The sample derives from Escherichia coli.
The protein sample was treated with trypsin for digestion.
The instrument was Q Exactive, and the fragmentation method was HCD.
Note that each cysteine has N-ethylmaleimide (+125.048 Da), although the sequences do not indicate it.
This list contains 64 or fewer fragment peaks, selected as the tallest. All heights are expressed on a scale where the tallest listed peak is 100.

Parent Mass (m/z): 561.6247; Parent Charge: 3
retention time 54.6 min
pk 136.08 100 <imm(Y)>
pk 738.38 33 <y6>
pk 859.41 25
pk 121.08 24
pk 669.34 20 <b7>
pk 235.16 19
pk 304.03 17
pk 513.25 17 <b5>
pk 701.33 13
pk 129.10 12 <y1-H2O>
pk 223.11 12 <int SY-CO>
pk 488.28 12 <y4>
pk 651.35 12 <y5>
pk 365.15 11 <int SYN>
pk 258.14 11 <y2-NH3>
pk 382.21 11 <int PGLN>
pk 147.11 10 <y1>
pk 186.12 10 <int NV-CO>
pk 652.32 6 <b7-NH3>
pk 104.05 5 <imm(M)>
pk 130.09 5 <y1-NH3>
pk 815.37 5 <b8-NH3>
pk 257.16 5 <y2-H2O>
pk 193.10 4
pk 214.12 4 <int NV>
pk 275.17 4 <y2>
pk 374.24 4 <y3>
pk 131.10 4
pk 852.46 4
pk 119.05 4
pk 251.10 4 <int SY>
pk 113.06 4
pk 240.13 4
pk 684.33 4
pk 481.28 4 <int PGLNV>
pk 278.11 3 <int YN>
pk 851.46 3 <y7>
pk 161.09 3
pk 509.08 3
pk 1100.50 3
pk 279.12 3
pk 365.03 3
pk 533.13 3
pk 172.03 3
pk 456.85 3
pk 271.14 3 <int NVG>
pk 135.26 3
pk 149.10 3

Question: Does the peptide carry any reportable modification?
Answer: No, none to report.

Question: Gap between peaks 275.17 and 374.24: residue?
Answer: Subtraction gives 99.07, which matches the residue mass of valine (V) (99.07).

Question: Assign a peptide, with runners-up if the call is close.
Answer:
  MPGLNVGYLSYNVQK	very high, 99%

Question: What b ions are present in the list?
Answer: b5 and b7.